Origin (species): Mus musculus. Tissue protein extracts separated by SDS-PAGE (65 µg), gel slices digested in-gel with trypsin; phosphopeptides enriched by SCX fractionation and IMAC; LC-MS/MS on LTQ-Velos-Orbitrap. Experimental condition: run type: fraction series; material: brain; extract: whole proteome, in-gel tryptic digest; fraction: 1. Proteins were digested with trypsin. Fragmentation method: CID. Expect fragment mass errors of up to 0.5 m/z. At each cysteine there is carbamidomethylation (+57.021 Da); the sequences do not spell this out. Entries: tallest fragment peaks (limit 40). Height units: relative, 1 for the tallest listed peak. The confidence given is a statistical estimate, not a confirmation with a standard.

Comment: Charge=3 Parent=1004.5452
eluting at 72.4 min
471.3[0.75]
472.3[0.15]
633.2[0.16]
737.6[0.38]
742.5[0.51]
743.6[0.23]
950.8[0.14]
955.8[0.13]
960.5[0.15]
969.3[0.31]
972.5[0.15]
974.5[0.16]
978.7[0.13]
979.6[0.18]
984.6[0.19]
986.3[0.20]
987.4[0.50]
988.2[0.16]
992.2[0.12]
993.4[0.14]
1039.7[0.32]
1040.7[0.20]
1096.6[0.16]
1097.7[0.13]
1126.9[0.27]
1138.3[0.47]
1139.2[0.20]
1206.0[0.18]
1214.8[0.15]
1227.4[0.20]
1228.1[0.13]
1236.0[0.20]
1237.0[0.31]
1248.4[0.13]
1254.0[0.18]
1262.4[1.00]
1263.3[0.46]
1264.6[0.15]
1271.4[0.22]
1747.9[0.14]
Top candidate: ELGIQPVPLQTITNENPAGPSLGTIPQAR 0.90
Mass error: +1.7 ppm
Bond coverage: 8 of 28
Residues whose order the peaks leave open: E1-V7, P8-Q10, T11-N16, P17-A18, P20-L22, G23-T24, P26-R29
Peaks accounted for: y4 (471.3); y4 isotope (472.3); y13++ (633.2); b7 (737.6); y7 (742.5); y7 isotope (743.6); y19++ (969.3); b19++ (987.4); y10 (1039.7); y10 isotope (1040.7); y11 (1096.6); y11 isotope (1097.7); b22-H2O++ (1126.9); y22++ (1138.3); b24-H2O++ (1206.0); b24++ (1214.8); y24-H2O++ (1227.4); b25-H2O++ (1262.4); y13 (1264.6); b25++ (1271.4); b16 (1747.9)